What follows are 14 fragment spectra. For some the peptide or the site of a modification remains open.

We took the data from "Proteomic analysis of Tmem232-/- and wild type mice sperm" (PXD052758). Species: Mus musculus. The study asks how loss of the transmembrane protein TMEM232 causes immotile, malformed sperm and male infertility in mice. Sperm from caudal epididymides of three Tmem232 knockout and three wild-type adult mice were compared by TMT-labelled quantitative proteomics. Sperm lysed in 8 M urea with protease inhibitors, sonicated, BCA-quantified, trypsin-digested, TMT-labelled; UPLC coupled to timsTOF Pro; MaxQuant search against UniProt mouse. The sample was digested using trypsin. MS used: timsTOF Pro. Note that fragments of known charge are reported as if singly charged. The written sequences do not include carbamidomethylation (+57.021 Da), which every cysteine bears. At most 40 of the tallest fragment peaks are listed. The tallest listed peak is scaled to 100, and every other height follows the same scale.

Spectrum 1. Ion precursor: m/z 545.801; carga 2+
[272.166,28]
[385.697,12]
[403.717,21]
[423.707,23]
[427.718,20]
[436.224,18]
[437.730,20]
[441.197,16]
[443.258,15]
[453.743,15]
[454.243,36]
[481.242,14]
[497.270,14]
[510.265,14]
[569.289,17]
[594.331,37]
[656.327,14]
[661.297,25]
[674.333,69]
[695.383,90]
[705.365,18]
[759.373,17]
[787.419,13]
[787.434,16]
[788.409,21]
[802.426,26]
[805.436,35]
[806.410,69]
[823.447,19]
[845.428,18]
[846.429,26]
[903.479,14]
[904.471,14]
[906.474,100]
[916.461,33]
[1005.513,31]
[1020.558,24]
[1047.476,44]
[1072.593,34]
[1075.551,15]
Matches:
1) ALT[Dehydrated]QTGGPHVK (prob. 80%)
2) something else (prob. 20%)
Explained peaks:
  403.717 y8-NH3^2
  453.743 y9^2
  497.270 b5
  594.331 y6
  695.383 y7
  805.436 y8-H2O
  806.410 y8-NH3
  823.447 y8
  845.428 b9
  906.474 y9

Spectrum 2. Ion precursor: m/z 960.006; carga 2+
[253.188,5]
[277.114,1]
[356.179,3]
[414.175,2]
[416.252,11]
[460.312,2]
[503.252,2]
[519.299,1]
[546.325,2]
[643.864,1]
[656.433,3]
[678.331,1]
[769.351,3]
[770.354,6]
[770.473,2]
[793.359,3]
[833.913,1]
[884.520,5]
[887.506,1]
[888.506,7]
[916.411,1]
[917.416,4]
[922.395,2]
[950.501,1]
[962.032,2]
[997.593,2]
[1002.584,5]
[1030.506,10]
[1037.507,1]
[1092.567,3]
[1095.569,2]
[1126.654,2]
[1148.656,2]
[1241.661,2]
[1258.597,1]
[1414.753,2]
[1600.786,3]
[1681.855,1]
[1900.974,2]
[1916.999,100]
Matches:
1) [Delta:H(2)C(2)]-ILYMMDEINNPVLTVK (prob. 90%)
Explained peaks:
  253.188 b2
  416.252 b3
  460.312 y4
  656.433 y6
  678.331 b5
  770.473 y7
  793.359 b6
  833.913 y14^2
  884.520 y8
  922.395 b7
  997.593 y9
  1126.654 y10
  1241.661 y11

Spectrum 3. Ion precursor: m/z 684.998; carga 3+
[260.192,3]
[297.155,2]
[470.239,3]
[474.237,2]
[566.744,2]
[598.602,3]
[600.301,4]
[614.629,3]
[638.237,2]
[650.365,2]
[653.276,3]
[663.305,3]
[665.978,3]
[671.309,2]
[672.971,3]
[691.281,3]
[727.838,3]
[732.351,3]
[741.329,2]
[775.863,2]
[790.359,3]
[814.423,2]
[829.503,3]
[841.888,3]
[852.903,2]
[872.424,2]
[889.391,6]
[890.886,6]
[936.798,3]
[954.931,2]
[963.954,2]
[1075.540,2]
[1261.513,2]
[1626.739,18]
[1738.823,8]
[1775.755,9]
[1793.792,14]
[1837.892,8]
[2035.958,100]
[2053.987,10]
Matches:
1) QSVIGDINIGACPAMLDLK with a calcium ion in place of two protons (+37.947 Da) (unlocalised) (prob. 40%)
2) something else (prob. 60%)
Explained peaks:
  260.192 y2
  297.155 b3-H2O
  474.237 y8^2
  638.237 b6
  775.863 y14-H2O^2
  1075.540 y10
  1738.823 y16
  1775.755 b17-H2O
  1793.792 b17
  1837.892 y17

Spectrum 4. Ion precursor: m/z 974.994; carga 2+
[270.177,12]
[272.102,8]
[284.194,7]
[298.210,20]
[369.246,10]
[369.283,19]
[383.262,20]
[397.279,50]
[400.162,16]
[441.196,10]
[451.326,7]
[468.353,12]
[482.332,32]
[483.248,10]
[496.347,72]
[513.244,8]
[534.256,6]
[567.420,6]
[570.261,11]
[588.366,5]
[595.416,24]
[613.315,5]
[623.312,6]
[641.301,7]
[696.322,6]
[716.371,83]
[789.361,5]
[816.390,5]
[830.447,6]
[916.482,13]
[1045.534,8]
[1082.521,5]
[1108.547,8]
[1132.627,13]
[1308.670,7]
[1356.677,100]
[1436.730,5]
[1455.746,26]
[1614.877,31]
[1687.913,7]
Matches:
1) [Delta:H(2)C(2)]-NMQIGASLFDEEGATIVK (prob. 40%)
2) something else (prob. 60%)
Explained peaks:
  272.102 b2
  400.162 b3
  513.244 b4
  570.261 b5
  588.366 y6
  641.301 b6
  1108.547 y10
  1308.670 y12
  1436.730 y14

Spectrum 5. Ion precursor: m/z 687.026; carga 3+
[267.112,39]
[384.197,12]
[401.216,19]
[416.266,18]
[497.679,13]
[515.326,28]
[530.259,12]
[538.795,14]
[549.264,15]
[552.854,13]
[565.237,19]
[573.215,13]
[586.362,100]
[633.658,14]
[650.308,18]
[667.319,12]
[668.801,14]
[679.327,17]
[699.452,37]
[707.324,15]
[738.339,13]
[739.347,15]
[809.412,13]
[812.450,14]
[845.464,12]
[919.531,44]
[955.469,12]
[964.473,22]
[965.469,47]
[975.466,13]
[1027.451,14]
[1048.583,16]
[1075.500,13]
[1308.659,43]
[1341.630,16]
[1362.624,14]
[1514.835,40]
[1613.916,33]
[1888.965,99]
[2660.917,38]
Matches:
1) GLDCVNRPVEGYLAVAAVR (prob. 99%)
Elemental formula: C89H147N27O27S | Source protein: Lactotransferrin (Ltf, P08071) | Species: Mus musculus | Specificity: one end was not made by the enzyme
Explained peaks:
  416.266 y4
  515.326 y5
  586.362 y6
  699.452 y7
  919.531 y9
  1048.583 y10
  1514.835 y14
  1613.916 y15
  1888.965 y17

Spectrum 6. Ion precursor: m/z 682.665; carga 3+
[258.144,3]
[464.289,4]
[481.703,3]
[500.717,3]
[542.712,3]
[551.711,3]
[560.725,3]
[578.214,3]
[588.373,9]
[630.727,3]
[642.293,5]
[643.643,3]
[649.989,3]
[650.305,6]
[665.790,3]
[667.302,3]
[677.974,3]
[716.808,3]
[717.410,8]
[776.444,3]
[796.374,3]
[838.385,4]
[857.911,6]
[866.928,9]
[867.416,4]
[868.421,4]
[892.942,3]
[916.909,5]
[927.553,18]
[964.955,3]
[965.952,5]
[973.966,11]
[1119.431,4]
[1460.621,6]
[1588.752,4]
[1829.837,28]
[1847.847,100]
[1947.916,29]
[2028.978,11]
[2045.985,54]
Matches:
1) VVDGSFFSEEPLELLSQK and a sodium ion in place of a proton (+21.982 Da), position not fixed by the fragments (prob. 40%)
2) something else (prob. 60%)
Explained peaks:
  258.144 y2-NH3
  588.373 y5
  717.410 y6
  857.911 y15-H2O^2
  866.928 y15^2
  927.553 y8
  964.955 y17-H2O^2
  973.966 y17^2
  1829.837 y16-H2O
  1847.847 y16

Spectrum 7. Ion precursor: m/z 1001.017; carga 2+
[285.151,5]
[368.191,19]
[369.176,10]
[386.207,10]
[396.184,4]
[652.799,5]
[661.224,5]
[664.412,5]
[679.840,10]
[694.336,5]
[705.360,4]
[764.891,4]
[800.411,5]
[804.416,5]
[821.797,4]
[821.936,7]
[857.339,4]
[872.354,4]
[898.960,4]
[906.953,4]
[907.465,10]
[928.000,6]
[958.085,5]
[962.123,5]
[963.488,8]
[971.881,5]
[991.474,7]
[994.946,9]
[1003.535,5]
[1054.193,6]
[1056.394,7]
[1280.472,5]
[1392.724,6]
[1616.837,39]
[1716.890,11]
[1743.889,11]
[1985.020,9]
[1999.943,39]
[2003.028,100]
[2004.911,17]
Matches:
1) ANVTPQSSSELRPTTTAALG (prob. 60%)
2) something else (prob. 40%)
Explained peaks:
  285.151 b3
  368.191 b4-H2O
  369.176 b4-NH3
  386.207 b4
  906.953 b18^2
  963.488 b19^2
  1716.890 y17

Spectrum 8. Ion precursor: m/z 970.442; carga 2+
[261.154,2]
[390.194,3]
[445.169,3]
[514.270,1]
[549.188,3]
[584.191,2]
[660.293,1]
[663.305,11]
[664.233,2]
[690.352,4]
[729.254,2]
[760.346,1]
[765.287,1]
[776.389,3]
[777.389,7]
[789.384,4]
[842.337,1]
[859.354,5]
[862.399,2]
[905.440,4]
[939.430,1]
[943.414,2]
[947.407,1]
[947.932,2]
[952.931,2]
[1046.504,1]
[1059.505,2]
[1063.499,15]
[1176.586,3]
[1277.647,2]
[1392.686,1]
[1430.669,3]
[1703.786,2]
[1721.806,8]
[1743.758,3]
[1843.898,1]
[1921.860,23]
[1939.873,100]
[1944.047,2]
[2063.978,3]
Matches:
1) W[Dioxidation]NTDNTLGTEISWENK (prob. 90%)
Elemental formula: C83H122N22O32 | Source protein: Non-selective voltage-gated ion channel VDAC3 (Vdac3, Q60931) | Species: Mus musculus
Explained peaks:
  261.154 y2
  390.194 y3
  445.169 int NTDN
  549.188 b4
  663.305 y5
  776.389 y6
  859.354 b7-H2O
  905.440 y7
  1063.499 y9
  1176.586 y10
  1277.647 y11
  1703.786 y15-H2O
  1721.806 y15

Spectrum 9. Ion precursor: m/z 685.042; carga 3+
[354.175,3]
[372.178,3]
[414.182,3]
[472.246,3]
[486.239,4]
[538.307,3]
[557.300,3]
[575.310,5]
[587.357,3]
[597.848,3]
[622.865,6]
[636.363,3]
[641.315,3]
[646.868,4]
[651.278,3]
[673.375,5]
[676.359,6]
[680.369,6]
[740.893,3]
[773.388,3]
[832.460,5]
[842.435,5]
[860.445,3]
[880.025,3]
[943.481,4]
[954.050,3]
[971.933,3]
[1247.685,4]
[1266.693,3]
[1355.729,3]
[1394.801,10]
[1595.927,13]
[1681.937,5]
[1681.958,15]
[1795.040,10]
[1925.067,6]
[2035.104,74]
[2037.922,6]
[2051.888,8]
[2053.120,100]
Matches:
1) EELSSLKPILT[Dehydrated]PSTGAGVGSK (prob. 35%)
2) something else (prob. 65%)
Explained peaks:
  372.178 b3
  472.246 y11^2
  557.300 y7-H2O
  575.310 y7
  641.315 b6-H2O
  676.359 y8
  680.369 b13-H2O^2
  832.460 b17^2
  842.435 y10-H2O
  860.445 y10
  943.481 y11
  1266.693 y14
  1394.801 y15
  1681.958 y18
  1795.040 y19
  2053.120 precursor

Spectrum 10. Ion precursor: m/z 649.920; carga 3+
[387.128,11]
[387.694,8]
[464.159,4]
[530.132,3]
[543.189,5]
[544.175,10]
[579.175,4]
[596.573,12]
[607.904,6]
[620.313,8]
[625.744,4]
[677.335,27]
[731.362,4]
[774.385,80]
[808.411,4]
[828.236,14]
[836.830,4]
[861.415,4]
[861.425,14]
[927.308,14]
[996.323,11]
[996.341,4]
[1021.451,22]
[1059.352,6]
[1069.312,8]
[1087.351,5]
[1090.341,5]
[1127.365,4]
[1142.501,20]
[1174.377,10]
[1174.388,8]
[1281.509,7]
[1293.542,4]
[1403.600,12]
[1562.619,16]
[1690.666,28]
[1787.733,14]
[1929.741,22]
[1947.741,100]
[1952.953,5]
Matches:
1) CPECCVVCSPGSFNPR with a sodium ion in place of a proton (+21.982 Da) (unlocalised) (prob. 90%)
Source protein: Zona pellucida-binding protein 1 (Zpbp, Q62522) | Species: Mus musculus
Explained peaks:
  387.694 y7^2
  620.313 y5
  677.335 y6
  774.385 y7
  828.236 b6
  836.830 y14-H2O^2
  861.425 y8
  927.308 b7
  1021.451 y9
  1059.352 a8
  1087.351 b8
  1174.377 b9
  1690.666 y14
  1787.733 y15
  1947.741 precursor

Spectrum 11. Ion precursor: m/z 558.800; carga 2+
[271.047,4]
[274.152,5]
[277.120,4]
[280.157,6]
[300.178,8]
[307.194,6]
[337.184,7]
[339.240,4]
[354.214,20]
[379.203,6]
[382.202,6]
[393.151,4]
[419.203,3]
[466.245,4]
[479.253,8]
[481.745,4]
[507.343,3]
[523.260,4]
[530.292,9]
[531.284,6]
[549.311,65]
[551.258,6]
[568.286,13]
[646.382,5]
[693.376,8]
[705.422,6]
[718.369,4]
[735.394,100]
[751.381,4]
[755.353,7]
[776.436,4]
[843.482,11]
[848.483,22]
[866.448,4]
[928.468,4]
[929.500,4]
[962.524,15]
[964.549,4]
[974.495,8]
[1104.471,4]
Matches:
1) GPNLWGLFGR (prob. 99%)
Elemental formula: C53H77N15O12 | Source protein: Cytochrome c, testis-specific (Cyct, P00015) | Species: Mus musculus | Specificity: one end was not made by the enzyme
Explained peaks:
  354.214 a4
  379.203 y3
  382.202 b4
  530.292 y9^2
  549.311 y5
  551.258 b5-NH3
  568.286 b5
  718.369 y6-NH3
  735.394 y6
  848.483 y7
  962.524 y8

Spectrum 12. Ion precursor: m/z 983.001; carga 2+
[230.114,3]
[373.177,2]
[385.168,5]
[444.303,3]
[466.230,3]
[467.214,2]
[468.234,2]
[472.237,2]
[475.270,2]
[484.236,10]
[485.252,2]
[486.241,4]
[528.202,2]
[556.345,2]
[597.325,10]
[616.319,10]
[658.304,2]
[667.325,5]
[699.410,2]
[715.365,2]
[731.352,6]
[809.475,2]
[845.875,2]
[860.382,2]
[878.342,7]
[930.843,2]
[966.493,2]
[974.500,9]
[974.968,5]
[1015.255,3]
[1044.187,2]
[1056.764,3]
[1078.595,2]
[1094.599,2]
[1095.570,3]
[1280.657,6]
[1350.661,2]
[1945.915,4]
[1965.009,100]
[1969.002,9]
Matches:
1) ETLQNVWIHLDGPGVMR (prob. 60%)
2) something else (prob. 40%)
Explained peaks:
  472.237 b4
  616.319 y6
  731.352 y7
  966.493 b8-H2O
  974.500 precursor-NH3^2
  1094.599 y10
  1280.657 y11
  1965.009 precursor

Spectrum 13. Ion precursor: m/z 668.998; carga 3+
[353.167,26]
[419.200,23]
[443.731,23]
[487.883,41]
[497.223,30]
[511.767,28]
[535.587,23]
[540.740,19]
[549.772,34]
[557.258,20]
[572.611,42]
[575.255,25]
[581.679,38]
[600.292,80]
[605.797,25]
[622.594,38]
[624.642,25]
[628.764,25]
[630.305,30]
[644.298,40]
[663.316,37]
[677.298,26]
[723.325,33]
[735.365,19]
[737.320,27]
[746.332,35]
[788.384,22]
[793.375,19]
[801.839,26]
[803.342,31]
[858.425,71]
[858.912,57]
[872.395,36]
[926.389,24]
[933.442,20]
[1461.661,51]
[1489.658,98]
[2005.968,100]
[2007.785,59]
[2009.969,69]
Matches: not identified

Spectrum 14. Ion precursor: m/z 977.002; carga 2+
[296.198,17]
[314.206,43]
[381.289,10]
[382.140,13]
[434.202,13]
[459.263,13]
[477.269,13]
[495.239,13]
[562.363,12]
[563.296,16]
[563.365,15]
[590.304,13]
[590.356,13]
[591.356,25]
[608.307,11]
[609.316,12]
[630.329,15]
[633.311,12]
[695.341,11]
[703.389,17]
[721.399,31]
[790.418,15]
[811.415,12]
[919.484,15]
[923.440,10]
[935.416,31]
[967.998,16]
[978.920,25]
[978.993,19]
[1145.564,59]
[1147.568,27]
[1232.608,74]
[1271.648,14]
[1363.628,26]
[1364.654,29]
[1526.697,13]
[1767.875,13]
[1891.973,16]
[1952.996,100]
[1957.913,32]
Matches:
1) LLSLYMSPESSEDLQLK (prob. 90%)
Elemental formula: C86H141N19O30S | Source protein: Sperm-associated antigen 6 (Spag6, Q9JLI7) | Species: Mus musculus | Specificity: one end was not made by the enzyme
Explained peaks:
  296.198 b3-H2O
  314.206 b3
  382.140 int YMS
  477.269 int LSLY
  562.363 a5
  590.356 b5
  703.389 b6-H2O
  721.399 b6
  790.418 b7-H2O
  919.484 y8
  967.998 precursor-H2O^2
  1145.564 y10
  1232.608 y11
  1363.628 y12
  1526.697 y13
  1952.996 precursor